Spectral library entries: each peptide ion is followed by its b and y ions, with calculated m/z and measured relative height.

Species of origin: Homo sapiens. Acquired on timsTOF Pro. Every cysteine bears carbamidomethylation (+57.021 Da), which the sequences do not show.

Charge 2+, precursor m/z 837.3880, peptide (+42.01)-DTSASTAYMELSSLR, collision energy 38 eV
346.124; 5605 b3 | 375.235; 10000 y3 | 462.267; 7007 y4 | 575.351; 5225 y5 |
704.394; 4268 y6 | 835.434; 5225 y7 | 998.498; 3757 y8 | 1415.683; 4585 y13

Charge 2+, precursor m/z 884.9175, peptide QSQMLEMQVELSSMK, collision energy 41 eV
278.153; 10000 y2 | 344.156; 7266 b3 | 365.185; 6978 y3 | 452.217; 7627 y4 |
475.197; 6904 b4 | 565.301; 6978 y5 | 588.281; 5396 b5 | 694.344; 6763 y6 |
717.324; 4246 b6 | 793.412; 3525 y7 | 921.471; 4963 y8 | 1052.511; 5757 y9 |
1181.554; 6113 y10 | 1294.638; 1726 y11 | 1425.679; 3167 y12

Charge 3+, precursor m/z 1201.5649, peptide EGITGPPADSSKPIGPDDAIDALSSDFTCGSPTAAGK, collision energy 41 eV
401.203; 9258 b4 | 458.225; 10000 b5 | 544.309; 7129 y6 | 555.277; 7686 b6 |
631.341; 9814 y7 | 688.362; 6294 y8 | 848.393; 6021 y9 | 934.938; 5835 y19^2+ |
949.441; 5464 y10 | 1109.547; 8521 b23^2+ | 1196.579; 8149 b25^2+ | 1211.536; 4353 y12 |
1254.093; 7407 b26^2+ | 1298.568; 5000 y13 | 1327.627; 8057 b27^2+ | 1350.690; 5742 b14 |
1486.677; 8613 b30^2+ | 1530.193; 6206 b31^2+

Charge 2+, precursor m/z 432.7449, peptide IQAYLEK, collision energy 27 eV
242.150; 2634 b2 | 276.155; 4626 y2 | 476.250; 6226 b4 | 552.303; 4092 y4 |
623.340; 10000 y5 | 751.398; 2634 y6

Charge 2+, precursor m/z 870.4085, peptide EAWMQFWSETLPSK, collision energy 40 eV
331.198; 8784 y3 | 387.166; 6172 b3 | 444.282; 3391 y4 | 518.207; 6870 b4 |
545.329; 8955 y5 | 646.265; 6348 b5 | 674.372; 6172 y6 | 761.404; 6694 y7 |
793.334; 5391 b6 | 947.483; 4783 y8 | 1066.445; 4348 b8 | 1094.552; 10000 y9 |
1195.488; 6958 b9 | 1222.610; 4260 y10 | 1296.535; 6870 b10 | 1353.651; 3218 y11

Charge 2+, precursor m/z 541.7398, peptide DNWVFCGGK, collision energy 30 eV
261.156; 4338 y3 | 421.186; 3132 y4 | 568.255; 4619 y5 | 667.323; 10000 y6 |
822.324; 3413 b6 | 853.403; 4216 y7

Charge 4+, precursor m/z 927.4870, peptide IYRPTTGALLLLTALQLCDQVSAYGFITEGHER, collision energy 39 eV
430.735; 8896 b8^2+ | 433.256; 4609 b3 | 498.242; 5649 y4 | 543.819; 8569 b10^2+ |
600.361; 8115 b11^2+ | 604.788; 5391 y10^2+ | 627.284; 5000 y5 | 656.903; 5454 b12^2+ |
707.427; 3896 b13^2+ | 728.332; 4221 y6 | 799.487; 5518 b15^2+ | 841.416; 3376 y7 |
854.900; 6753 y15^2+ | 860.462; 9741 b8 | 934.915; 5454 y16^2+ | 973.547; 4675 b9 |
991.457; 6167 y17^2+ | 1045.506; 4417 y9 | 1055.487; 7793 y18^2+ | 1086.631; 4026 b10 |
1112.029; 10000 y19^2+ | 1147.547; 3376 y20^2+ | 1198.071; 5845 y21^2+ | 1199.715; 2338 b11 |
1208.569; 5132 y10 | 1279.607; 5259 y11 | 1312.799; 5845 b12 | 1366.639; 3052 y12 |
1465.707; 2598 y13

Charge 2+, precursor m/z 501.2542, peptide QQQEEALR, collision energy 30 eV
288.203; 5825 y2 | 359.240; 7217 y3 | 488.283; 10000 y4 | 617.325; 4087 y5 |
745.384; 8955 y6

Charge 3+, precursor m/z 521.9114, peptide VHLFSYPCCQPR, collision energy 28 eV
237.135; 4702 b2 | 350.219; 5991 b3 | 400.230; 1039 y3 | 409.176; 5444 y6^2+ |
497.287; 4702 b4 | 560.261; 5444 y4 | 584.319; 2673 b5 | 720.292; 5444 y5 |
747.382; 3960 b6 | 817.344; 10000 y6 | 980.408; 4209 y7

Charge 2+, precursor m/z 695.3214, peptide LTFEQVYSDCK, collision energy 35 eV
672.266; 7388 y5 | 718.377; 573 b6 | 771.334; 4841 y6 | 899.393; 10000 y7 |
1028.435; 7324 y8 | 1175.504; 3250 y9

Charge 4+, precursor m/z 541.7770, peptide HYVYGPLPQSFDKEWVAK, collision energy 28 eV
301.130; 2661 b2 | 310.645; 2969 b5^2+ | 400.198; 1428 b3 | 503.298; 3193 y4 |
555.285; 2717 y9^2+ | 563.261; 1876 b4 | 619.314; 645 y10^2+ | 620.283; 2773 b5 |
667.841; 10000 y11^2+ | 760.435; 1512 y6 | 772.909; 2493 y13^2+ | 801.420; 2549 y14^2+ |
830.420; 1232 b7 | 831.402; 2493 b14^2+ | 875.462; 1932 y7 | 1022.531; 2045 y8 |
1109.563; 3782 y9